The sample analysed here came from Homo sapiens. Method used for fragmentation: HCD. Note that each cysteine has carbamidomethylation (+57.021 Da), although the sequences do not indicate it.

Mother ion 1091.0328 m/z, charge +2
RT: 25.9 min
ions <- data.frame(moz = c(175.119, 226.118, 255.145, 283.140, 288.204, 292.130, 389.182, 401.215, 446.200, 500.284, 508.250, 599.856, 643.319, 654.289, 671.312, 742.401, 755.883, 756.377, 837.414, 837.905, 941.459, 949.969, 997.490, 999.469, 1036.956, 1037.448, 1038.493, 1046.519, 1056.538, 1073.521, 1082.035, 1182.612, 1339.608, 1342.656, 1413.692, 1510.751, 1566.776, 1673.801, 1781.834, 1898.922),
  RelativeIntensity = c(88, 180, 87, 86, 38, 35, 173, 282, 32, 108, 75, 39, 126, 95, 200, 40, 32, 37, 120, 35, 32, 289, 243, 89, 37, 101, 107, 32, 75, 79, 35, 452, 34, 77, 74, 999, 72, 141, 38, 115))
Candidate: GPGAPQYPAGTQGEQLEVPER
Match probability: 98%
PTMs: none | Theoretical neutral mass: 2180.0498 Da | Precursor mass error: +0.6 ppm | From protein: SPRY domain-containing SOCS box protein 2 (SPSB2, Q99619) | Protein positions: 146-166 | Organism: Homo sapiens | Measured neutral mass: 2180.051 Da
Interpreted peaks: 175.119 -> y1; 401.215 -> y3; 500.284 -> y4; 742.401 -> y6; 1056.538 -> y9; 643.319 -> y11^2; 1342.656 -> y12; 1413.692 -> y13; 1510.751 -> y14; 755.883 -> y14^2; 1673.801 -> y15; 837.414 -> y15^2; 1898.922 -> y17; 949.969 -> y17^2; 283.140 -> b4; 508.250 -> b6; 671.312 -> b7; 997.490 -> b11; 941.459 -> y17-NH3^2; 654.289 -> b7-NH3; 255.145 -> a4; 1082.035 -> prec-H2O^2; 226.118 -> PQ internal; 292.130 -> QY internal; 389.182 -> PQY internal